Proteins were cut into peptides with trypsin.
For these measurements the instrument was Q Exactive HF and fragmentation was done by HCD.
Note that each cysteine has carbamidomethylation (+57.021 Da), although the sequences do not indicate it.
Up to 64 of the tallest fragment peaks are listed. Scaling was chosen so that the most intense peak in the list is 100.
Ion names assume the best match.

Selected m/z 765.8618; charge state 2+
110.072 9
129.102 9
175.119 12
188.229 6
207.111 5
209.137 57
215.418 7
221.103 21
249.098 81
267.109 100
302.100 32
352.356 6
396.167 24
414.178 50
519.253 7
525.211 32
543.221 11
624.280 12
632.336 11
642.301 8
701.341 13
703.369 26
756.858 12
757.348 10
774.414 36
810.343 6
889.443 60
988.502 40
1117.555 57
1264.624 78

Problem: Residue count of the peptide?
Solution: 13 residues.

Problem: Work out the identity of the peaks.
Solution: y1+ = 175.119, y4+ = 519.253, y5+ = 632.336, y6+ = 703.369, y7+ = 774.414, y8+ = 889.443, y9+ = 988.502, y10+ = 1117.555, y11+ = 1264.624, y12++ = 701.341, b2+ = 267.109, b3+ = 414.178, b4+ = 543.221, b5+ = 642.301, b2-H2O+ = 249.098, b3-H2O+ = 396.167, b4-H2O+ = 525.211, b5-H2O+ = 624.280, b7-H2O+ = 810.343, parent-H2O++ = 756.858, parent-NH3++ = 757.348, immonium H = 110.072

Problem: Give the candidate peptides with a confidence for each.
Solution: EHFEVDAALTNER
How sure: 99%

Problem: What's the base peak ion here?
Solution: The ion observed at m/z 267.109 is b2+. It represents the first 2 residues (EH), charge 1+.

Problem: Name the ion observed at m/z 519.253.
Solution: m/z 519.253: y4+, the last 4 residues (TNER), charge 1+.